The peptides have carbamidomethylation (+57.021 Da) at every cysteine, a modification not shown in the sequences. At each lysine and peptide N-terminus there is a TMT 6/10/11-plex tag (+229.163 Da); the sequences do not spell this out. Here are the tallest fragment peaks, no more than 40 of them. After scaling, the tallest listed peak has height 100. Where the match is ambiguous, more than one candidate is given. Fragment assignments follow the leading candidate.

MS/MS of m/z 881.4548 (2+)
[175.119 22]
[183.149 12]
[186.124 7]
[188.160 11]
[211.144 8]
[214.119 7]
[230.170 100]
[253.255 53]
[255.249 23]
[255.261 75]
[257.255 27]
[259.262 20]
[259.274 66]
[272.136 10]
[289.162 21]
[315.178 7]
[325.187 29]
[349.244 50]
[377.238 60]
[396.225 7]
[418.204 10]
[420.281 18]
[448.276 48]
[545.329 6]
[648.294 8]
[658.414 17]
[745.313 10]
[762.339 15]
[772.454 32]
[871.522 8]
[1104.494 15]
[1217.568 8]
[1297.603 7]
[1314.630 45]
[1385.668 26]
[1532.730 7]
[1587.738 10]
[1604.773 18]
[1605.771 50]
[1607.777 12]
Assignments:
175.119 → y1
289.162 → y2
418.204 → y3
648.294 → y5
762.339 → y6
1104.494 → y9
1217.568 → y10
1314.630 → y11
1385.668 → y12
377.238 → b1
448.276 → b2
545.329 → b3
658.414 → b4
772.454 → b5
871.522 → b6
272.136 → y2-NH3
745.313 → y6-NH3
1297.603 → y11-NH3
349.244 → a1
420.281 → a2
183.149 → internal-PI-CO
186.124 → internal-NV-CO
211.144 → internal-PI
214.119 → internal-NV
325.187 → internal-PIN
396.225 → internal-APIN
230.170 → cleaved tag
Peptide candidates:
1) FAPINVENTEENR (near certain, 99%)
PTMs: only the fixed ones | Molecular formula: C73[13C]4H121N20[15N]O26 | Theoretical neutral mass: 1760.8896 Da | Bond coverage: 11 of 12 | Neutral mass: 1760.895 Da

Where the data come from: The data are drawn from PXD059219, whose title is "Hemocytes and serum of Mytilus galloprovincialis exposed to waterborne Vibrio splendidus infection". The sample under study is from Mytilus galloprovincialis. Hemolymph pools centrifuged into hemocytes and serum; urea/thiourea/CHAPS lysis, acetone precipitation, TCEP/IAA, trypsin digestion; TMT-10plex labelling (5 control, 5 infected), high-pH reversed-phase fractionation into 8 fractions; nanoLC-MS/MS on LTQ-Orbitrap Elite. Digestion: trypsin. Source instrument: LTQ Orbitrap Elite.